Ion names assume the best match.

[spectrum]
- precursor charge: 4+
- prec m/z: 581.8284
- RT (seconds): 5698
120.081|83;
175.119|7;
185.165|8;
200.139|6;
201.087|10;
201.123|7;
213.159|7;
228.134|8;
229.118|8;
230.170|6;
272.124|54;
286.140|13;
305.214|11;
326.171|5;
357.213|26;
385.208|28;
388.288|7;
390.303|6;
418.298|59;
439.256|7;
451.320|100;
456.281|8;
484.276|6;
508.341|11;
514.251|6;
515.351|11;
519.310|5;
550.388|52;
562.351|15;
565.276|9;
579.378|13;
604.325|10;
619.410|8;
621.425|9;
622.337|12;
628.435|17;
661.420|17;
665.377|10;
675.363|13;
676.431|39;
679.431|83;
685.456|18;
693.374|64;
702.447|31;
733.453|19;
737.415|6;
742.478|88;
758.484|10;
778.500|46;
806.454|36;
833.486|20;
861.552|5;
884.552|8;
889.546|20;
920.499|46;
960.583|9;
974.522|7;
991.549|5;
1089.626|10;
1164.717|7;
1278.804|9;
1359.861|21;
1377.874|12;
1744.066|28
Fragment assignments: y1 451.320; b5 742.478; imm F 120.081; b1 418.298; y3 676.431; b6 889.546; y4 733.453; b4 685.456; b3 628.435; y2-NH3 562.351; y2 579.378; b2 515.351; intact tag 305.214; b8 1089.626; b7 960.583; int. LGG 228.134; y7-NH3 974.522; a1 390.303; y7 991.549; a6 861.552
Best hit: (tmtpro)-LPLGGFAELMGSNGPQK(tmtpro) (99%)
Theoretical neutral mass: 2323.2855 Da
Precursor error: -0.4 ppm
Source protein: NEDD4-like E3 ubiquitin-protein ligase WWP1 (Wwp1, F7FIK1)
Position in protein: 902-918
Protein's organism: Rattus norvegicus
Likely interfering peptide: (tmtpro)-LLGNMIVIVLGHHLGK(tmtpro), charge 4, m/z 581.36; its peaks: y2 508.341; y3 621.425; b4 702.447; y4 758.484; b5 833.486; y8 1164.717

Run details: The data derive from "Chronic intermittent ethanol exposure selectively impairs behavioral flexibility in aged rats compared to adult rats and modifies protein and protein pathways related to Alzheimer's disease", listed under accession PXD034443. Species sampled: Rattus norvegicus. Recorded for this sample: material: hippocampus; time: aged (70 weeks old at start); tmt mix: ethanol gavage and water gavage rats; fraction: 21. Proteins were proteolysed with trypsin. The instrument in this experiment was Q Exactive HF.